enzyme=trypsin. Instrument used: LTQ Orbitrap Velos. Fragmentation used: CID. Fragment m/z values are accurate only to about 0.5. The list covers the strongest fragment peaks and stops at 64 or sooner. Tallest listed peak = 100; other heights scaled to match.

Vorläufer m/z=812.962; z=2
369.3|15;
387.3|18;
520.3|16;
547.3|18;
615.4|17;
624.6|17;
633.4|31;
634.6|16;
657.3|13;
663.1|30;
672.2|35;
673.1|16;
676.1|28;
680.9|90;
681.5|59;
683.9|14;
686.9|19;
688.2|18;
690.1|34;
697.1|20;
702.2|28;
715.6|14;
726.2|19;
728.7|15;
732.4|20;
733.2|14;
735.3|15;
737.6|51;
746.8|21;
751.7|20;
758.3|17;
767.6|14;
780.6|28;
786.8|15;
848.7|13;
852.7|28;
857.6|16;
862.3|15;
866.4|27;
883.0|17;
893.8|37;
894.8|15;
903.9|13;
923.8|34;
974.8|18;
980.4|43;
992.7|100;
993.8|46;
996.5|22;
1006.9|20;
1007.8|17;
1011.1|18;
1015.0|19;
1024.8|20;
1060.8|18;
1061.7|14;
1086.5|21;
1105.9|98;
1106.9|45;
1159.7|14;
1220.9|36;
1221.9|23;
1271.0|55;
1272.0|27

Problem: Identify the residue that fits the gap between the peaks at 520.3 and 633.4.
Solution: A residue mass of 113.1, that of leucine or isoleucine (L/I), matches the observed gap of 113.1.

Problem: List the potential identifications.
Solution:
  VGPTPLSKLVIDGTLD | almost certain, 99%

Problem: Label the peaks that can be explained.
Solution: y4-H2O (387.3) | y5 (520.3) | a7 (624.6) | y6 (633.4) | y6 13C (634.6) | b14²⁺ (690.1) | y7 (732.4) | b8 (780.6) | b9 (893.8) | b9 13C (894.8) | b10-H2O (974.8) | b10 (992.7) | b10 13C (993.8) | y10 (1060.8) | y10 13C (1061.7) | b11 (1105.9) | b11 13C (1106.9) | b12 (1220.9) | b12 13C (1221.9) | y12 (1271.0) | y12 13C (1272.0)